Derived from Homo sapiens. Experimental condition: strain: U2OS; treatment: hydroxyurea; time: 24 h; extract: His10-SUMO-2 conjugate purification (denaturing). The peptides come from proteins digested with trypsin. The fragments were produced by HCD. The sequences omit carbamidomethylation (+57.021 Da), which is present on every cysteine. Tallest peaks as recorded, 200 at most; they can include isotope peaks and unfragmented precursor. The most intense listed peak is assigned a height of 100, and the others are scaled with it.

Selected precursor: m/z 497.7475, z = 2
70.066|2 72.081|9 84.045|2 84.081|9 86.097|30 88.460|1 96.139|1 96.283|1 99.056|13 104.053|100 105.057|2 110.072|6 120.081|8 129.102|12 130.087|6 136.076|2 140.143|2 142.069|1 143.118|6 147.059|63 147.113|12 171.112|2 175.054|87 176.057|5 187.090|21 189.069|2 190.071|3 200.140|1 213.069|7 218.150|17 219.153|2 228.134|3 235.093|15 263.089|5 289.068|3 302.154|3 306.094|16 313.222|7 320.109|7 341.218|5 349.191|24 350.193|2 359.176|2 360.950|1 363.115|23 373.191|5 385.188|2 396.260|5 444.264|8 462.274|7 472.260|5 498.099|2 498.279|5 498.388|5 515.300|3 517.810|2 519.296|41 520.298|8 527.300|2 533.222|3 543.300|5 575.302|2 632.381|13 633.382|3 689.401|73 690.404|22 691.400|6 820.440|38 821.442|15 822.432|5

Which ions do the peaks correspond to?
147.113 is y_1 +K | 218.150 is y_2 +A | 349.191 is y_3 +M | 462.274 is y_4 +L | 519.296 is y_5 +G | 632.381 is y_6 +L | 689.401 is y_7 +G | 820.440 is y_8 +M | 175.054 is b_1 +[+43.0058]-M | 306.094 is b_2 +M | 363.115 is b_3 +G | 533.222 is b_5 +LG | 129.102 is y_1-H2O | 130.087 is y_1-NH3 | 200.140 is y_2-H2O | 444.264 is y_4-H2O | 147.059 is a_1 | 143.118 is internal GL-CO | 171.112 is internal GL | 189.069 is internal MG | 228.134 is internal GLG | 302.154 is internal MGL | 341.218 is internal GLGL | 359.176 is internal MGLG | 373.191 is internal GLMA | 84.081 is immonium K-NH3 | 86.097 is immonium L/I | 104.053 is immonium M | 105.057 is immonium M 13C | 176.057 is b_1 13C | 219.153 is y_2 13C | 350.193 is y_3 13C | 520.298 is y_5 13C | 633.382 is y_6 13C | 690.404 is y_7 13C | 821.442 is y_8 13C

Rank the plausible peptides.
[+43.0058]-MMGLGLMAK [secure]